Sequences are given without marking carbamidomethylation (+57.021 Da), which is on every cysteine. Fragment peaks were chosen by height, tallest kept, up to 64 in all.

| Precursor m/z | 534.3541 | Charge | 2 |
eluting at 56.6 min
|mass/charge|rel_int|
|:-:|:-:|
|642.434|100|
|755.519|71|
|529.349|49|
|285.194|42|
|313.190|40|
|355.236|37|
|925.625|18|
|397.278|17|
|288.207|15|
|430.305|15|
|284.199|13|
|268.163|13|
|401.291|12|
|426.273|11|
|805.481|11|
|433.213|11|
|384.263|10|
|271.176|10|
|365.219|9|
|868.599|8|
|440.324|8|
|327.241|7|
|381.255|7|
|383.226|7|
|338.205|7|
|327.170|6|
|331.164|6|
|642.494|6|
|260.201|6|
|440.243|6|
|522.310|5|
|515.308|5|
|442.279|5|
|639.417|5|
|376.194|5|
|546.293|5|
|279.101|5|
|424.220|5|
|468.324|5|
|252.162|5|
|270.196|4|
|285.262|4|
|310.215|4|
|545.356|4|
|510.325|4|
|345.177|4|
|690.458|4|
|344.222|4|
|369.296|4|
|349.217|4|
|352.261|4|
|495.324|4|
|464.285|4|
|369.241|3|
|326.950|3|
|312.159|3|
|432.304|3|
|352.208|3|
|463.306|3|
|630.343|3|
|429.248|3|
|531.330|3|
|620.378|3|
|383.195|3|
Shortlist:
- AAGLILQLIR (0.99)
Chemical formula: C49H90N14O12
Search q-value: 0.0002
Neutral mass: 1066.694 Da
What each peak is:
- y2-H2O, 270.196
- y2-NH3, 271.176
- int(GLI), 284.199
- a4, 285.194
- y2, 288.207
- b4, 313.190
- int(ILQ), 355.236
- y3-NH3, 384.263
- y3, 401.291
- b5, 426.273
- int(LILQ), 468.324
- y4, 529.349
- y5, 642.434
- y6, 755.519
- y7, 868.599
- y8, 925.625

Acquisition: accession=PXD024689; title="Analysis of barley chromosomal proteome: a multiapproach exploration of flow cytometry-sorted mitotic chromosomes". Material from Hordeum vulgare was analysed. The study characterises the proteome of barley mitotic metaphase chromosomes purified by flow cytometric sorting, testing several nuclease-assisted protein extraction and peptide fractionation protocols. Enrichment of chromosomal proteins was assessed against the original root-tip homogenate and the chromosome-depleted fraction. The sample: strain: Morex. Protein digestion was performed with trypsin. The data come from maXis.